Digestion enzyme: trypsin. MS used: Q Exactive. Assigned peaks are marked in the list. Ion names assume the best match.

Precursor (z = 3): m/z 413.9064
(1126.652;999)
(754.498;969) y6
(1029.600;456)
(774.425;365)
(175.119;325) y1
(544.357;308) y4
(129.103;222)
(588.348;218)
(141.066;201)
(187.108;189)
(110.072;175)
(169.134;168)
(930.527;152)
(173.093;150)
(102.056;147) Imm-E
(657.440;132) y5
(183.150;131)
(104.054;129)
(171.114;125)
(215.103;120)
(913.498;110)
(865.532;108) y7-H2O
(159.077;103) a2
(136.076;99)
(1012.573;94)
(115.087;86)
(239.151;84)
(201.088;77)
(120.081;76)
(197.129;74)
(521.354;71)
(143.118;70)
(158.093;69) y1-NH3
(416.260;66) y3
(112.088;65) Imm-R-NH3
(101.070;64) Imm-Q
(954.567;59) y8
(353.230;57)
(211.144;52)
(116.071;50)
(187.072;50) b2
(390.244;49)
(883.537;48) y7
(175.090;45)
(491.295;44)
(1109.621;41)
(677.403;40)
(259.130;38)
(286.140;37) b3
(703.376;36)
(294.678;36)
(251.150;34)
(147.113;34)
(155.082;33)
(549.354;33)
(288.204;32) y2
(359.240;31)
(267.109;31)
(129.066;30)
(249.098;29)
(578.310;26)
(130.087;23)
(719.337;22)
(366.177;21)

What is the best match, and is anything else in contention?
#1 ADVAEPIKQLR | 0.99
Apparently also in the isolation window: IPVRPVQQFR (3+, m/z 413.92): b2 211.144, y6 774.425, y7 930.527, y8 1029.600, y9 1126.652